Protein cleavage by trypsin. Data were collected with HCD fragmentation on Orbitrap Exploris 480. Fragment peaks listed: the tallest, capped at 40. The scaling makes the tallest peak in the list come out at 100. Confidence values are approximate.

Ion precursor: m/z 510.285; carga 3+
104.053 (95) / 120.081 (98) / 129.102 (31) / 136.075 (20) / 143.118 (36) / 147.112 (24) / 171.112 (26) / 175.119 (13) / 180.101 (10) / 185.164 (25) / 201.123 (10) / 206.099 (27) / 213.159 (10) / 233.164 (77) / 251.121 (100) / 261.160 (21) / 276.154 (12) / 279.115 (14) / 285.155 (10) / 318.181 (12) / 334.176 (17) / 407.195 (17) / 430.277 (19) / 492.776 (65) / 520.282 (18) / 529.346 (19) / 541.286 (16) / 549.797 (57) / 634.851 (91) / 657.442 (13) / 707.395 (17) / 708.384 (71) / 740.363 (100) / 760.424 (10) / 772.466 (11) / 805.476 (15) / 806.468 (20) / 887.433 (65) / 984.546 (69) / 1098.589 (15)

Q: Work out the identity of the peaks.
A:
120.081	Imm-F
143.118	internal GI-CO
171.112	internal GI
175.119	y1
233.164	a2
261.160	b2
285.155	internal GIN
318.181	b3
430.277	y4
492.776	y9 2+
529.346	y5
541.286	b10-H2O 2+
549.797	y10 2+
634.851	y12 2+
657.442	y6
708.384	y13 2+
740.363	b7-NH3
772.466	y7
984.546	y9
1098.589	y10

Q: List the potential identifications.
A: IFGINPDDKVALAR (prob. 0.99)